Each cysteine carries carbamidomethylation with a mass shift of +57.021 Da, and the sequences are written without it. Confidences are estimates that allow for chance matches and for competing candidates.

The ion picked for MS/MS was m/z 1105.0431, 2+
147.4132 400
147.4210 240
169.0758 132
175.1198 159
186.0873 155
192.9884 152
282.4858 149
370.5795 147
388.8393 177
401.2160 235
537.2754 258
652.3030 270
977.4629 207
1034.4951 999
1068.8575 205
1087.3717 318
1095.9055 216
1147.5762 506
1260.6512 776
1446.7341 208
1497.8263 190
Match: GQLYEGDSVIIGPLDDGSFAR
Est. probability: 0.90
Chemical formula: C97H149N25O34 | Share of listed intensity explained: 58% | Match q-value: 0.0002 | Source protein: GTP-binding protein 2-like (LOC113508880, A0A7E5X548) | Species: Trichoplusia ni | Precursor neutral mass: 2208.072 Da | Order not shown by the fragments: G1-Q2, L3-D7, S8-V9, P13-D15, G17-A20
Peak annotations:
- 175.1198: y1
- 186.0873: b2
- 537.2754: y5
- 652.3030: y6
- 977.4629: y9
- 1034.4951: y10
- 1147.5762: y11
- 1260.6512: y12
- 1446.7341: y14

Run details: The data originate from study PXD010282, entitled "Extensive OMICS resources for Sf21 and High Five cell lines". The study covers Spodoptera frugiperda and Trichoplusia ni. Recorded for this sample: strain: High Five; material: cells; extract: tryptic peptides, high pH reversed-phase prefractionated; method: MaxQuant Andromeda peak list, HCD FTMS. Proteins were cut into peptides with trypsin. The software merged each recognised isotope cluster into one peak at charge 1.